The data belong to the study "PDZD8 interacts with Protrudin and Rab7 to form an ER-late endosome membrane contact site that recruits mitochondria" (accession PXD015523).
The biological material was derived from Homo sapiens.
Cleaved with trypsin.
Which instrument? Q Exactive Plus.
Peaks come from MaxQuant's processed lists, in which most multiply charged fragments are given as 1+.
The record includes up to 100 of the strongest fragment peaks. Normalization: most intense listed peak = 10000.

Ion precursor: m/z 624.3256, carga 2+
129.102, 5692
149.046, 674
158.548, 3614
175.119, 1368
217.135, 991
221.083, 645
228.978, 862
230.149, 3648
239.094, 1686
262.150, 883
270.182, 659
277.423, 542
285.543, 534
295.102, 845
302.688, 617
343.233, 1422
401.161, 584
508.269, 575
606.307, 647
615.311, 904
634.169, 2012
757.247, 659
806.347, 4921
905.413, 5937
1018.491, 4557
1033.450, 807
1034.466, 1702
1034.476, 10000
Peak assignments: y1+ +R (175.119), y2+ +S (262.150), y6+ (806.347), y7+ +V (905.413), y8+ +I (1018.491), b2+ +TK (230.149), b3+ +I (343.233)
Match: TKIVYSMYSR 0.99
Calculated mass: 1246.6380 Da
Error: -1.1 ppm
Explained intensity: 39%
Backbone bonds with an ion: 5 of 9
Species: Homo sapiens
Observed mass: 1246.637 Da
Order taken from the database: T1-K2, Y5-Y8